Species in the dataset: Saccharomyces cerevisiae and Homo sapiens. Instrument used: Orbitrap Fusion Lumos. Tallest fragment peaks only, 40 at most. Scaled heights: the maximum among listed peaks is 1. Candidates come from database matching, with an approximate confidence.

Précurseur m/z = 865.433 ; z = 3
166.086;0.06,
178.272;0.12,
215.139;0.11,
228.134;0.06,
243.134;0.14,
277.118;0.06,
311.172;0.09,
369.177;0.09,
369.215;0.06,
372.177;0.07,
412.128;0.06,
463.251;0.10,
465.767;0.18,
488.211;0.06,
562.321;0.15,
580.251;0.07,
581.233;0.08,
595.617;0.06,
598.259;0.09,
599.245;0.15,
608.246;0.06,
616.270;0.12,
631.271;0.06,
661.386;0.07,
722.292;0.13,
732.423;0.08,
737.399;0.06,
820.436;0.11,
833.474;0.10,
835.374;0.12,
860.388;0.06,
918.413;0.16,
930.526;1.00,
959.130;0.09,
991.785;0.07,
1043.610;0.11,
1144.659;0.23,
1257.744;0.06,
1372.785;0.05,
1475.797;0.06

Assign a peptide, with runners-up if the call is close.
SASNQGAPFS[Phospho]PVNITLPTAVVQTSK
How sure: 99%

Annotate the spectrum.
| m/z | ion |
|---|---|
| 463.25 | y4 |
| 562.32 | y5 |
| 661.39 | y6 |
| 732.42 | y7 |
| 833.47 | y8 |
| 930.53 | y9 |
| 465.77 | y9++ |
| 1043.61 | y10 |
| 1144.66 | y11 |
| 1257.74 | y12 |
| 488.21 | b5 |
| 616.27 | b7 |
| 860.39 | b9 |
| 598.26 | b7-H2O |
| 599.25 | b7-NH3 |
| 215.14 | internal-IT |
| 228.13 | internal-NI |
| 311.17 | internal-PVN |
| 369.22 | internal-PTAV |
| 412.13 | internal-PFS[Phospho] |
| 608.25 | internal-PFS[Phospho]PV |
| 722.29 | internal-PFS[Phospho]PVN |

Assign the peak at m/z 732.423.
m/z 732.423 is labelled y7, which refers to the last 7 residues (AVVQTSK), charge 1+.

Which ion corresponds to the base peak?
m/z 930.526 = y9; the last 9 residues (PTAVVQTSK), charge 1+.

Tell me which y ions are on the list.
y4, y5, y6, y7, y8, y9, y10, y11 and y12.

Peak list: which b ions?
b5, b7 and b9.